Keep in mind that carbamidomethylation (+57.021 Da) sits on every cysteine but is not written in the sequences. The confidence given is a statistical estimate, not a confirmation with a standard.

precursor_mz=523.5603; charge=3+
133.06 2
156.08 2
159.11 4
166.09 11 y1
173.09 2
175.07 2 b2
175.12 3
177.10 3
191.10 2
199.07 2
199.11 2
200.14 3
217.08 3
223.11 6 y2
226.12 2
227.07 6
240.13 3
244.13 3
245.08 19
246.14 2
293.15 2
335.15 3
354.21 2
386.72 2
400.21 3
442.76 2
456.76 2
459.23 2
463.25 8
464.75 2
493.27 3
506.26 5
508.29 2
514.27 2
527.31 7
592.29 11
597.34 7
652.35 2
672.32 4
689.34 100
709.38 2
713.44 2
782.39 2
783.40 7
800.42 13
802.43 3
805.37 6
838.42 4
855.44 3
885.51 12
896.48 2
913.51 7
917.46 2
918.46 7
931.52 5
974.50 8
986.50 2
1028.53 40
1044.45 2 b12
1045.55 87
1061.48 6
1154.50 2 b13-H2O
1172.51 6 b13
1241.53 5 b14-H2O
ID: SSSSGRHGSGSGQSSGF
Probability correct: 90%
Alternative assignments: nothing close
Chemical formula: C60H93N23O27
Calculated monoisotopic mass: 1567.6611 Da
Share of listed intensity explained: 7%
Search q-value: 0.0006
Source protein: Hornerin (HRNR, Q86YZ3)
Stretches of unproven order: S3-G12

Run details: Sampled organism(s): Caenorhabditis elegans. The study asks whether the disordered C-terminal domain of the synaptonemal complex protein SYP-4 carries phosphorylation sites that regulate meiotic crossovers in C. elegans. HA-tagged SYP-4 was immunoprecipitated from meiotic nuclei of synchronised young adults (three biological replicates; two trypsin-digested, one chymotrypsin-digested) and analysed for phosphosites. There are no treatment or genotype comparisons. Sample conditions: strain: syp-4::ha(ie29); gfp::cosa-1(meIs8); genotype: HA-tagged SYP-4, GFP-tagged COSA-1; material: meiotic nuclei from germline; time: young adult (48 hours after L1); medium: peptone-enriched nematode growth medium with E. coli OP50; treatment: bait: anti-HA antibody (SYP-4::HA); extract: anti-HA immunoprecipitation, in-gel digestion. Proteins were cut into peptides with chymotrypsin.